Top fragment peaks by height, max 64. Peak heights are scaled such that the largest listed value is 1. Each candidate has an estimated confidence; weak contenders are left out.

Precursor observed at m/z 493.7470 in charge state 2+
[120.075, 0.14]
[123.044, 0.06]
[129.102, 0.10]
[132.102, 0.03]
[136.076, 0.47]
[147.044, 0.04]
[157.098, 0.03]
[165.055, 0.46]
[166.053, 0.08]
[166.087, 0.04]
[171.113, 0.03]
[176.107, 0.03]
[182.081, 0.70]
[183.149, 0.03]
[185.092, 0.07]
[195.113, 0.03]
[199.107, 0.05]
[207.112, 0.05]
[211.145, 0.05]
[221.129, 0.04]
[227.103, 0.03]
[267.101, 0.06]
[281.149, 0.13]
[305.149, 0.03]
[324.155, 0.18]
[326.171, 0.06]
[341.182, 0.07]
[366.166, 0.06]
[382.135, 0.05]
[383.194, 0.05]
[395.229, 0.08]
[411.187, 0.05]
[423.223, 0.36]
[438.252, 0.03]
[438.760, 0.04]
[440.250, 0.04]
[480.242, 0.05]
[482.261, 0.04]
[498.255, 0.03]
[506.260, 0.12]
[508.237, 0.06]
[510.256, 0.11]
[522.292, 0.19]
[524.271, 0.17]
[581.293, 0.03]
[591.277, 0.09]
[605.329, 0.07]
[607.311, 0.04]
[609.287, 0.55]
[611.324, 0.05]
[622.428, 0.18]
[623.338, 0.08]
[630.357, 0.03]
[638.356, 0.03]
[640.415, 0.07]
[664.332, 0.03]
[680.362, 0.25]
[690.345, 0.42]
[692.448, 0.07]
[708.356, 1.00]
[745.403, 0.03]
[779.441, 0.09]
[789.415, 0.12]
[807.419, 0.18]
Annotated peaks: 708.356 -> b7+, 182.081 -> y1+, 136.076 -> imm(Y), 690.345 -> b7-H2O+, 680.362 -> a7+, 324.155 -> b3+, 395.229 -> PSPI internal, 366.166 -> y3+, 508.237 -> b5+, 480.242 -> a5+, 411.187 -> b4+, 199.107 -> a2+, 383.194 -> a4+, 482.261 -> PSPIS internal, 227.103 -> b2+
Proposed peptide: EPPSPISPY, firm
Monoisotopic mass: 985.4757 Da | Share of listed intensity explained: 44% | Backbone bonds with an ion: 7 of 8 | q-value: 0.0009 | Observed mass: 985.479 Da | Order not fixed by the main ion series: E1-P2

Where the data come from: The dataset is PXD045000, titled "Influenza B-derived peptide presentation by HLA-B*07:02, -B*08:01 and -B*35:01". Sample source (organism): Homo sapiens. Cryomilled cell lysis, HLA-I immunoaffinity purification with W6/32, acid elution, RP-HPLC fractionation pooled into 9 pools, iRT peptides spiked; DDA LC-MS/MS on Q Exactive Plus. The peptides under study were measured in the absence of a protease digestion step.